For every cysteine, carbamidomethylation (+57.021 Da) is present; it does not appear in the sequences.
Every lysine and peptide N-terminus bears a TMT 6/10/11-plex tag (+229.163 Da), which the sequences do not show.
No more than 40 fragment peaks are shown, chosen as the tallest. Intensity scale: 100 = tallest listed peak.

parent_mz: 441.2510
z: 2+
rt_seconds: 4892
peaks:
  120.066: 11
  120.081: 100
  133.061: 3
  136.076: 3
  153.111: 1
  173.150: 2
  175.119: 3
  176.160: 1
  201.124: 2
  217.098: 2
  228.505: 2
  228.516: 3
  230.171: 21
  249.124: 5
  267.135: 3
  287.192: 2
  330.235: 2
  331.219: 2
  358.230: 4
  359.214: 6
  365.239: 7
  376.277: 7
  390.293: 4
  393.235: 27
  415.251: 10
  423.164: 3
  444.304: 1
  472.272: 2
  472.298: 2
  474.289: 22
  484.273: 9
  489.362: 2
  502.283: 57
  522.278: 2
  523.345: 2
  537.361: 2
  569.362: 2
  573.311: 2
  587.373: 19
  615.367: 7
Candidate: GAGSIFT
Match probability: 99%
Mods: only the fixed ones | Theoretical neutral mass: 880.4857 Da | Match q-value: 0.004 | Protein's organism: Saccharomyces cerevisiae | Measured neutral mass: 880.487 Da | Cleavage: one end was not made by the enzyme | Order not fixed by the main ion series: none
Matched peaks:
120.066 y1
267.135 y2
287.192 b1
358.230 b2
415.251 b3
502.283 b4
615.367 b5
249.124 y2-H2O
484.273 b4-H2O
330.235 a2
474.289 a4
587.373 a5
201.124 internal SI
120.081 F immonium
230.171 tag ion

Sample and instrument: organism=Saccharomyces cerevisiae. Nuclei isolated with a kit, bead-beaten in urea buffer, reduced, alkylated, methanol/chloroform precipitated, trypsin digested, C18 desalted, TMT labelled and pooled; nano C18 LC, 2 h gradient, Q Exactive HF-X, HCD MS2. The sample: strain: BY4743 (diploid); material: isolated nuclei. Proteins were cut into peptides with trypsin.